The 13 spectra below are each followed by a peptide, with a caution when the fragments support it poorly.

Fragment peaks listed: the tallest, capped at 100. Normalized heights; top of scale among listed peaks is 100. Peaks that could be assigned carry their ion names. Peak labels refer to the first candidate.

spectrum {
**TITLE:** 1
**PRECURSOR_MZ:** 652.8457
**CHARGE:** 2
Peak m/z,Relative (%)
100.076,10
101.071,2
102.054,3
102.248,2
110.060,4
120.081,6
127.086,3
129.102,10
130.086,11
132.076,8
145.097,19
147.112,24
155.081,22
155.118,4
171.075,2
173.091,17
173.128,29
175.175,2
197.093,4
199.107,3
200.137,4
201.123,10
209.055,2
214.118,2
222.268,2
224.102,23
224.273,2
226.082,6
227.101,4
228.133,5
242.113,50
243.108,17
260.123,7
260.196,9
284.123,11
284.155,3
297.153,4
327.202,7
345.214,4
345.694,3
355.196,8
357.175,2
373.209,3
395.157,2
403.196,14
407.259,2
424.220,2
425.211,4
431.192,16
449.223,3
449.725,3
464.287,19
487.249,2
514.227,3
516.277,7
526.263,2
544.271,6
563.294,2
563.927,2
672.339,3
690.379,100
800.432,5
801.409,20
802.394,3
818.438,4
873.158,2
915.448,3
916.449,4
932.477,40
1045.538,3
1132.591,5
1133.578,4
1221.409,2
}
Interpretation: unassigned

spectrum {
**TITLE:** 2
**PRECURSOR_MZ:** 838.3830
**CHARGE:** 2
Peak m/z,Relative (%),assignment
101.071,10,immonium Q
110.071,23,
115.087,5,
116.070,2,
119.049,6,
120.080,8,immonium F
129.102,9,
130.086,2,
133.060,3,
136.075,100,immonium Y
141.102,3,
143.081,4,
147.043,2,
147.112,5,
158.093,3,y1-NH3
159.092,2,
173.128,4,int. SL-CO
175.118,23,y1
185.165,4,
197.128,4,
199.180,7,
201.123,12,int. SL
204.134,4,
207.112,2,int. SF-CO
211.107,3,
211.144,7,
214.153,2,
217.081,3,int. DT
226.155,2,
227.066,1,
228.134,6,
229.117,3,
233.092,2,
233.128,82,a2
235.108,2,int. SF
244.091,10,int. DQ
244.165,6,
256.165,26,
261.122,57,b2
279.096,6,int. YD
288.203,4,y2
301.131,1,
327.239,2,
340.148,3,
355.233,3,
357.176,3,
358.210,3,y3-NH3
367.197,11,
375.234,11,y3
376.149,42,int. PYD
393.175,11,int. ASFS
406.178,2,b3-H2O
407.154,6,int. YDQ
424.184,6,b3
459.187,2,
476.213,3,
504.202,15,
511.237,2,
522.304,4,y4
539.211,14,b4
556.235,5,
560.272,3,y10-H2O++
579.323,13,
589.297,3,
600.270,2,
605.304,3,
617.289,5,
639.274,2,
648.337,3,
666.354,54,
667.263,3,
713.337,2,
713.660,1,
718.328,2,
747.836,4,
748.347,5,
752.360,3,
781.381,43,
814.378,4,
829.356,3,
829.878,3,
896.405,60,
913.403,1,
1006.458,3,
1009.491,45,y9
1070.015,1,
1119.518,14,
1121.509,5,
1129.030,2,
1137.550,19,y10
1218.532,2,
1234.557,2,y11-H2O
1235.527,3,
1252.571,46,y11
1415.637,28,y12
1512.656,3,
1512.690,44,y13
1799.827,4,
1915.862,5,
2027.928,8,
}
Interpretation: YPYDQP[Oxidation]DTASFSLR, likely, 70%

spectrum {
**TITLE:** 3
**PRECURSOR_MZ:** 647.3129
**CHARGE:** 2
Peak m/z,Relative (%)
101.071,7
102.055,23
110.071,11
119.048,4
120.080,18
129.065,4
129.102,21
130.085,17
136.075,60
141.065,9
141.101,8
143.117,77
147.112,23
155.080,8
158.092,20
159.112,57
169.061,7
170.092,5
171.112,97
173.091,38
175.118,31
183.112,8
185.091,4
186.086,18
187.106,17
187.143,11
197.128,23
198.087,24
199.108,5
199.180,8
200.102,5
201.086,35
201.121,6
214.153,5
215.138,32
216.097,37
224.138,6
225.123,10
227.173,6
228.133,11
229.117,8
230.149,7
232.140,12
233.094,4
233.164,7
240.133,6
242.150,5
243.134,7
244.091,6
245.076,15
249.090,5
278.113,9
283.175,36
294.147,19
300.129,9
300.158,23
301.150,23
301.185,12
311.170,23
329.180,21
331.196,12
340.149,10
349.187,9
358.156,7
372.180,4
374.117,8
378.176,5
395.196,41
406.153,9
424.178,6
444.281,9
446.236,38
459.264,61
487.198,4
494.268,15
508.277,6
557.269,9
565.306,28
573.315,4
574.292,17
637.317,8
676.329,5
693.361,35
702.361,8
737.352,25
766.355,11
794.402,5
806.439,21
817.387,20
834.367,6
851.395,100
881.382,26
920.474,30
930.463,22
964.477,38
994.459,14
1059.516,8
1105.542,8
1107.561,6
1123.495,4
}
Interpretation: no confident match

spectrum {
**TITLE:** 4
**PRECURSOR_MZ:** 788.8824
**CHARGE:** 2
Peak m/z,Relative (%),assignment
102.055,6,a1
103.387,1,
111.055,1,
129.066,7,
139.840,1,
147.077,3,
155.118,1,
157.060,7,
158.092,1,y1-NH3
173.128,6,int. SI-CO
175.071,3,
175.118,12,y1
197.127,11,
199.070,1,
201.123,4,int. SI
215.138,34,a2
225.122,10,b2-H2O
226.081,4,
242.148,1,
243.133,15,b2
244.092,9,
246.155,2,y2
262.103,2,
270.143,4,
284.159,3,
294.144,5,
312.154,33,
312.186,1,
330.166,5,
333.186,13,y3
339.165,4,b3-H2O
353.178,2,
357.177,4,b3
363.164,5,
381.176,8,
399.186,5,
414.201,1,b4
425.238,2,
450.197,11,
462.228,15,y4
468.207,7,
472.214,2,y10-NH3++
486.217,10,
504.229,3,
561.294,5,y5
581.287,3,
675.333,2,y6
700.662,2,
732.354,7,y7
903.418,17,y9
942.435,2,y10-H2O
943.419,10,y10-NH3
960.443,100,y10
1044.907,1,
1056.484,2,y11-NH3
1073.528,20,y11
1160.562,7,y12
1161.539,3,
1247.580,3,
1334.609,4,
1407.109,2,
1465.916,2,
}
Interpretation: ELNGSIGNGGNVESAR with an M+3 precursor, very likely, 90%
Order taken from the database: E1-L2, N8-G9

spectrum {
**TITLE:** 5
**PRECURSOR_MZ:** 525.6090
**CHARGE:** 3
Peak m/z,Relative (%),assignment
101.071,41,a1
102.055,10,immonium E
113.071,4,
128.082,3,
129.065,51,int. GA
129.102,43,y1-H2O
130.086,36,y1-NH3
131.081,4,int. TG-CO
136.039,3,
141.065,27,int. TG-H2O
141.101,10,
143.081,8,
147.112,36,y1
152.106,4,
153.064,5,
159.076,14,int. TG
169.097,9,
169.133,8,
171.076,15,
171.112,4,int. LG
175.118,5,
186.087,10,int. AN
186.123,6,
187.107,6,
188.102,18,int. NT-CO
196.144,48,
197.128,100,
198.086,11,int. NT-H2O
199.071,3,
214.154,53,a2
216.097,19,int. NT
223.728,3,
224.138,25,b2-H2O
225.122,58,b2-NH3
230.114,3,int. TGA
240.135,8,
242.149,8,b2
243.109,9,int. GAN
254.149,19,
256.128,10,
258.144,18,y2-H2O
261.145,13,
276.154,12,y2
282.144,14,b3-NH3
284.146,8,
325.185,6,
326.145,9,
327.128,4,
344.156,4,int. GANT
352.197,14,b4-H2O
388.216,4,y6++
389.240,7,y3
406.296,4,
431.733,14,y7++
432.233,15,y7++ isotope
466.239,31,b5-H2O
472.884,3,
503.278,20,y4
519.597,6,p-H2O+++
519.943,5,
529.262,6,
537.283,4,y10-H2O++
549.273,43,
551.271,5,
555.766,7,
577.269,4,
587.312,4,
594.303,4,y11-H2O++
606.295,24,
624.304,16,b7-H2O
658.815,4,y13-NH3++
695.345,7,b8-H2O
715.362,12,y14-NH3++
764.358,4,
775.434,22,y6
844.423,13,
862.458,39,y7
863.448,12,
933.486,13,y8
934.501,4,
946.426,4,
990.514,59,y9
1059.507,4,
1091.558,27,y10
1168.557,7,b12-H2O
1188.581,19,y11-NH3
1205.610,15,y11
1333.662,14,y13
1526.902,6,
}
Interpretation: QLGANTGASSK[Carbamidomethyl]NLEK, likely, 75%

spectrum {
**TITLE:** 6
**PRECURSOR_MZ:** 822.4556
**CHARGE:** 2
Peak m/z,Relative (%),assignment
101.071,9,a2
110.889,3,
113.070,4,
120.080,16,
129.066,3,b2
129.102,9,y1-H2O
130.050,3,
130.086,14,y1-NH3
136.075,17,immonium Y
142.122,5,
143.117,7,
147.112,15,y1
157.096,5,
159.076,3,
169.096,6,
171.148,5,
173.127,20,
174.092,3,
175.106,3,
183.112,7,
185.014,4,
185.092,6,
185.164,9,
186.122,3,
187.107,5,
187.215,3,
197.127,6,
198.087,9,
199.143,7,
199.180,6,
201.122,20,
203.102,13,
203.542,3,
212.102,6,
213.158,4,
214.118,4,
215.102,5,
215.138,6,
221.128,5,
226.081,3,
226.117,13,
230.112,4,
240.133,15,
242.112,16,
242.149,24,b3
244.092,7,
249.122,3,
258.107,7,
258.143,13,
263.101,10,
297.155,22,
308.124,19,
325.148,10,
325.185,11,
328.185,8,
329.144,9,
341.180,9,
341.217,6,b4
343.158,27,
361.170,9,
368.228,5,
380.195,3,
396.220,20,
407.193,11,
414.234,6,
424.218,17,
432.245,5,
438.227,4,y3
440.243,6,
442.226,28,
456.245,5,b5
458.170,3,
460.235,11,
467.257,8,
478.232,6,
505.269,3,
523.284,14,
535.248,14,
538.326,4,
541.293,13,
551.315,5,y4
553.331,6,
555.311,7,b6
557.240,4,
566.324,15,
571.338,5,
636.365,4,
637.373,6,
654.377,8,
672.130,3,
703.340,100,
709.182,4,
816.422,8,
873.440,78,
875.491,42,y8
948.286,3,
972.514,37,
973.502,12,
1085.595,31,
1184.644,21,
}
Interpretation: GAIVDVN[Deamidated]VPAGVIQYK, likely, 65%

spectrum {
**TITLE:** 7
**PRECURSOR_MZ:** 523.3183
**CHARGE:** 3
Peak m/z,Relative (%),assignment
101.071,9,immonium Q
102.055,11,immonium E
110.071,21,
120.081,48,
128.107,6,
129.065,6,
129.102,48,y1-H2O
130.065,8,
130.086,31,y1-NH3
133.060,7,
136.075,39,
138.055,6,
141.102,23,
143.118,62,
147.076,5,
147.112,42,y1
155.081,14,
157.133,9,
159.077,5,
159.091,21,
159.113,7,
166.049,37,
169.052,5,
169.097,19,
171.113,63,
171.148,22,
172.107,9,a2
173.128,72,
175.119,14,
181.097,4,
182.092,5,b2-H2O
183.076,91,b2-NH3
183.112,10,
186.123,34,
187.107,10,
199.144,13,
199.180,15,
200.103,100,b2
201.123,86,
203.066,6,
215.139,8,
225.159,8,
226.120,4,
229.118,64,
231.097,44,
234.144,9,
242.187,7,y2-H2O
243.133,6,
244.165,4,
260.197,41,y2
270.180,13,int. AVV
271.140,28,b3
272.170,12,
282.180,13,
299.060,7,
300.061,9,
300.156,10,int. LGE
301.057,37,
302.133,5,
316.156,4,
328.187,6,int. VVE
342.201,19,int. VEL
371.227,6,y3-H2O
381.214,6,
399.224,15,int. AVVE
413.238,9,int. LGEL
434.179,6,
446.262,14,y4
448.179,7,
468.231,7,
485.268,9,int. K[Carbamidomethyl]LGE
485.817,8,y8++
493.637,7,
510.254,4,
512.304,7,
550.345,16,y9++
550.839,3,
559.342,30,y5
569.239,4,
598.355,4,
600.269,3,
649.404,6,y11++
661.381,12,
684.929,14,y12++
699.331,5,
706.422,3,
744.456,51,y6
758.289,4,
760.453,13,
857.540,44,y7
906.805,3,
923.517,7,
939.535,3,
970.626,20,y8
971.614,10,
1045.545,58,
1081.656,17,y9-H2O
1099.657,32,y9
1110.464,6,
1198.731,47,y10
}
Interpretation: AQAVVELIK[Carbamidomethyl]LGELK, likely, 75%

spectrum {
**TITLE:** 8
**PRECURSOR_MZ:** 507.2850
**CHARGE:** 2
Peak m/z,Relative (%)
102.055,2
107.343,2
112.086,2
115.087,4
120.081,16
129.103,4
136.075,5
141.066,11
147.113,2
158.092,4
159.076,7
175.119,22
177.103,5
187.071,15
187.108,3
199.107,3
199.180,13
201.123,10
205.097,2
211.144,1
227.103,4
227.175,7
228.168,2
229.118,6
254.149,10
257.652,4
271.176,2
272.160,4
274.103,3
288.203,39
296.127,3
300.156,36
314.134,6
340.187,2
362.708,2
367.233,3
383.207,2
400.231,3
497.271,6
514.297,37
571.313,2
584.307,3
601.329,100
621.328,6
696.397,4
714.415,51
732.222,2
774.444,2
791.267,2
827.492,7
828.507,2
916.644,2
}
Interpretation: no peptide assigned

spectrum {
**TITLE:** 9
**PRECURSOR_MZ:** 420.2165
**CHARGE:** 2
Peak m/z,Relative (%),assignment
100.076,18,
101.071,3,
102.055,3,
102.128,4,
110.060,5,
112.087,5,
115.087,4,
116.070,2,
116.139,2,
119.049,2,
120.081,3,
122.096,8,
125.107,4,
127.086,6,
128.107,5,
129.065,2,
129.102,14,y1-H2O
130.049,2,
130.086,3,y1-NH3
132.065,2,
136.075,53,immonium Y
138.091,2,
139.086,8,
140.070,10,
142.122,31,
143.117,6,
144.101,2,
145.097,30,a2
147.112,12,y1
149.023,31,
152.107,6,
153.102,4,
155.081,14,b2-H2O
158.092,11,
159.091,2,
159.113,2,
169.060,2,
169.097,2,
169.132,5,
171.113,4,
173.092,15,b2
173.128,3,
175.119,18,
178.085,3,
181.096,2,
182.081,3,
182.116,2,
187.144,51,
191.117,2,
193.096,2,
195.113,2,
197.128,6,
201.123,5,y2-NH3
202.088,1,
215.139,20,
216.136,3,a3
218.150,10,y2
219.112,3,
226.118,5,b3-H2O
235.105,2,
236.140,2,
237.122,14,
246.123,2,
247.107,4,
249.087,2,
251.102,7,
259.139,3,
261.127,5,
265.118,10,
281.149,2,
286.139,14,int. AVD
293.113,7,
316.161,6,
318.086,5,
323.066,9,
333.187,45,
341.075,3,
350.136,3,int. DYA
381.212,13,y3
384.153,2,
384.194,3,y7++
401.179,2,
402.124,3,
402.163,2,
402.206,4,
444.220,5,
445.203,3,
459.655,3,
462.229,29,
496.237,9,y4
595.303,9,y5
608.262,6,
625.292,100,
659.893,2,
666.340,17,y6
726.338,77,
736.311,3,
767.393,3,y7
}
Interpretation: ATAVDYAK with an M+1 precursor, very likely, 90%
Order taken from the database: none

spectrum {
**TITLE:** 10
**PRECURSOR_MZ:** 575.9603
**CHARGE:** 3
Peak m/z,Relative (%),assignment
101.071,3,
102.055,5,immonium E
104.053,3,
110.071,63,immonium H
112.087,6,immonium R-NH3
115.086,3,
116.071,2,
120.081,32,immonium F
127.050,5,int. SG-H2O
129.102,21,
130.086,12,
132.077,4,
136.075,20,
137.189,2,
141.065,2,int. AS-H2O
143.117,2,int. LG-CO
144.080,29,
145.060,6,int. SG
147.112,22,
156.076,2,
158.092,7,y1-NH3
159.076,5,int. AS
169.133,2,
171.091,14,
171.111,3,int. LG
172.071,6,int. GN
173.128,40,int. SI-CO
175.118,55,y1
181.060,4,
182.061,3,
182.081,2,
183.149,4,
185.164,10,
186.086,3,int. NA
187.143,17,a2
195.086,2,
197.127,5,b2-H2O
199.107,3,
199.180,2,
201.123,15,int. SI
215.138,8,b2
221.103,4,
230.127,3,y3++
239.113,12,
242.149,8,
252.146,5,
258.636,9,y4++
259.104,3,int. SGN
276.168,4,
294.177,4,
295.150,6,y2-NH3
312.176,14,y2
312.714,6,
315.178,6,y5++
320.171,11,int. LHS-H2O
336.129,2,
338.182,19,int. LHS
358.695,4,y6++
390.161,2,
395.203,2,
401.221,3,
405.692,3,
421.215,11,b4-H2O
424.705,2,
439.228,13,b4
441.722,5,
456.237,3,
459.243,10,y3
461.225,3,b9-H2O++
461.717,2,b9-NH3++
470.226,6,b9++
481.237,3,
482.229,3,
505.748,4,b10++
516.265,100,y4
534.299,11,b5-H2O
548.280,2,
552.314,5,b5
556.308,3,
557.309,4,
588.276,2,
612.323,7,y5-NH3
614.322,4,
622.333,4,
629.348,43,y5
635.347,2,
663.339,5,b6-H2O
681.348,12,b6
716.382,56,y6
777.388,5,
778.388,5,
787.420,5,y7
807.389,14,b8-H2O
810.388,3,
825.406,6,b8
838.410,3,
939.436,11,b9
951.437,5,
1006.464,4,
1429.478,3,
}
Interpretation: TLHSIESGNASLGFHR, near certain, 99%
Mass error: -0.2 ppm
Peptide ends: one end was not made by the enzyme
Order taken from the database: T1-L2, H3-S4, S7-G8

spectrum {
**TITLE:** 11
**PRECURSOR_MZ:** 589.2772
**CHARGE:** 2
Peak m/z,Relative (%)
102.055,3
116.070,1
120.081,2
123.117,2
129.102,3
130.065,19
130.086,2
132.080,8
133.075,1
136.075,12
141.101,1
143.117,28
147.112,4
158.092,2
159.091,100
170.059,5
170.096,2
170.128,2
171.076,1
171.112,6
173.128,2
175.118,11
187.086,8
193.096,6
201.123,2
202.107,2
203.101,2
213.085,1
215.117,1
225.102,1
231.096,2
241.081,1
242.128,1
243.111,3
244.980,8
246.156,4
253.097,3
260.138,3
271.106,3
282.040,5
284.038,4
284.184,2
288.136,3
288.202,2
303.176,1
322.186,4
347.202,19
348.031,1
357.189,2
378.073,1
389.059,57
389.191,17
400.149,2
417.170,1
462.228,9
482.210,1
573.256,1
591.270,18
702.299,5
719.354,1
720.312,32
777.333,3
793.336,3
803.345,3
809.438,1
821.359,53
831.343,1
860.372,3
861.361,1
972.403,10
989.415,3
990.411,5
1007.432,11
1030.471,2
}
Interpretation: unknown

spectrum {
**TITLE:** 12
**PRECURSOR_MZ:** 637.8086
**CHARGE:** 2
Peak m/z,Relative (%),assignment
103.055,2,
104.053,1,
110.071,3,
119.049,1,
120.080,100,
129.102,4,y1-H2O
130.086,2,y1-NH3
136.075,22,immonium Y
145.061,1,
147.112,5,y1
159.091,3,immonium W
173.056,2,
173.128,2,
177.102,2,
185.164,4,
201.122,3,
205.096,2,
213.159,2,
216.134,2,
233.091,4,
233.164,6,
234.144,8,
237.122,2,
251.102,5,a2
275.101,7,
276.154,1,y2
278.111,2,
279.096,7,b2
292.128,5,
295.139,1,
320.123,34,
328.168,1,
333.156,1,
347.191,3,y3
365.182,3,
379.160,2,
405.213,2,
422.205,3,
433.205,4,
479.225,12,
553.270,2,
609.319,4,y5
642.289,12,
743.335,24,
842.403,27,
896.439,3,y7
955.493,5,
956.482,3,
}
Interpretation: YDVTWYVAEK with an M+1 precursor, very likely, 85%
Order taken from the database: Y1-D2, T4-W5, Y6-V7

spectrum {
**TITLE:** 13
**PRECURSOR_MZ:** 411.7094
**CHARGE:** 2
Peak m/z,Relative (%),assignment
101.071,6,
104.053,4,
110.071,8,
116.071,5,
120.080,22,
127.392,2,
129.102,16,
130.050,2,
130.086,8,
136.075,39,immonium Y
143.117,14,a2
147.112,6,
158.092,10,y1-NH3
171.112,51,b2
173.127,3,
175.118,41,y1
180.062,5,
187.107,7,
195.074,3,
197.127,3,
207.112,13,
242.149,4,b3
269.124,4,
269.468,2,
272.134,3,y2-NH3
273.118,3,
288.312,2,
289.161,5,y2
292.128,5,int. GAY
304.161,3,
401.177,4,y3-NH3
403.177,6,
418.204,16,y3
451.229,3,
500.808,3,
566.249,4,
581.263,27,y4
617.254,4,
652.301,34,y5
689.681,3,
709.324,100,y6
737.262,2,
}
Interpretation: LGAYQ[Deamidated]NR, toss-up, 55% / LGAYQN[Deamidated]R, toss-up, 40%
The peaks do not settle the modification site.

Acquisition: The protease here was trypsin. Instrument of acquisition: Q Exactive. Processing: isotope clusters collapsed and converted to charge 1; other peaks left as measured.